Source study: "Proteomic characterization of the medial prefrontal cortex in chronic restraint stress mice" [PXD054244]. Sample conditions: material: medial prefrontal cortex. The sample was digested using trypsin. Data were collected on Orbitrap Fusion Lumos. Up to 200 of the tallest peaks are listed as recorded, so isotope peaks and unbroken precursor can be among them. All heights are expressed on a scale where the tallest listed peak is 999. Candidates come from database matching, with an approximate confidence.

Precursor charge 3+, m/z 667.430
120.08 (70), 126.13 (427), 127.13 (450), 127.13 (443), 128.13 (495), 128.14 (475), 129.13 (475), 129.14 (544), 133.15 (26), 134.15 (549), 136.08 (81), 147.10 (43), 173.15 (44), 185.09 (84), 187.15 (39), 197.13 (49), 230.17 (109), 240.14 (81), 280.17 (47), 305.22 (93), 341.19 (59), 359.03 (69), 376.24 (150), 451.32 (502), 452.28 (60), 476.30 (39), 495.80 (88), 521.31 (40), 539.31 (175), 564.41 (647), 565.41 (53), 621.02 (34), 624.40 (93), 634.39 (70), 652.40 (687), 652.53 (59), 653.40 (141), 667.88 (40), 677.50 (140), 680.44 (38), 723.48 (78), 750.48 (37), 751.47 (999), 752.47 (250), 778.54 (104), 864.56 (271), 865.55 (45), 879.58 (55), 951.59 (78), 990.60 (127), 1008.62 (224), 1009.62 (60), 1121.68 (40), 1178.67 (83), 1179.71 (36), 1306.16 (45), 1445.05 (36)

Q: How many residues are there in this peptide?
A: 13 residues.

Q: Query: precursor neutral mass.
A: 1999.268 Da, from (m/z − 1.00728) × 3.

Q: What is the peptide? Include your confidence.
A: (tmtpro)-FSLVISGLTTILK(tmtpro) (confident)

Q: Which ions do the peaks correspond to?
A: imm F at 120.08 | reporter at 126.13 | reporter at 127.13 | reporter at 127.13 | reporter at 128.13 | reporter at 128.14 | reporter at 129.13 | reporter at 129.14 | reporter at 133.15 | reporter at 134.15 | intact tag at 305.22 | y1 at 451.32 | b1 at 452.28 | b2-H2O at 521.31 | b2 at 539.31 | y2 at 564.41 | y2 13C at 565.41 | a3 at 624.40 | b3-H2O at 634.39 | b3 at 652.40 | b3 13C at 653.40 | y3 at 677.50 | b4 at 751.47 | b4 13C at 752.47 | y4 at 778.54 | b5 at 864.56 | y5 at 879.58 | b6 at 951.59 | b7-H2O at 990.60 | b7 at 1008.62 | b7 13C at 1009.62 | b8 at 1121.68

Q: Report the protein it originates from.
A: Neurofibromin (Nf1, Q04690), residues 51 to 63.

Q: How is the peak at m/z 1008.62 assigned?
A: m/z 1008.62: b7, the first 7 residues (FSLVISG), charge 1+.

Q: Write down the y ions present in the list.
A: y1, y2, y3, y4 and y5.

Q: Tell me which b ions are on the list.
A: b1, b2, b3, b4, b5, b6, b7 and b8.